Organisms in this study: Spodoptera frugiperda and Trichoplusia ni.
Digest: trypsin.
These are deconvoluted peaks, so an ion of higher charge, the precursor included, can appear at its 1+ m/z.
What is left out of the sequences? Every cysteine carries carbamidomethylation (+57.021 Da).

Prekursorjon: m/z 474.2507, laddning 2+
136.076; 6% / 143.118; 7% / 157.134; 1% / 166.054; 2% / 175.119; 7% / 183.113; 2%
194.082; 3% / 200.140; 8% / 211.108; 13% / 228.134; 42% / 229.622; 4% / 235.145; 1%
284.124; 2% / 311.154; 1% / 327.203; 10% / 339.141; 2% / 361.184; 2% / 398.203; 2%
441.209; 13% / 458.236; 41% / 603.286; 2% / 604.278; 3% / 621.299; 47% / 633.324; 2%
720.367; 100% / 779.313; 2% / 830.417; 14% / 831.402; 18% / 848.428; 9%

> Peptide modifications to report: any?
No modifications to list.

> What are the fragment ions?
[(175.119, "y1"), (361.184, "y3"), (458.236, "y4"), (229.622, "y4++"), (621.299, "y5"), (311.154, "y5++"), (720.367, "y6"), (848.428, "y7"), (228.134, "b2"), (327.203, "b3"), (441.209, "y4-NH3"), (603.286, "y5-H2O"), (604.278, "y5-NH3"), (830.417, "y7-H2O"), (831.402, "y7-NH3"), (211.108, "b2-NH3"), (200.140, "a2"), (284.124, "int. PGE"), (136.076, "immonium Y")]

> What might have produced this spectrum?
VQVYPGER
Confidence: very strong, 99%
Also possible: none close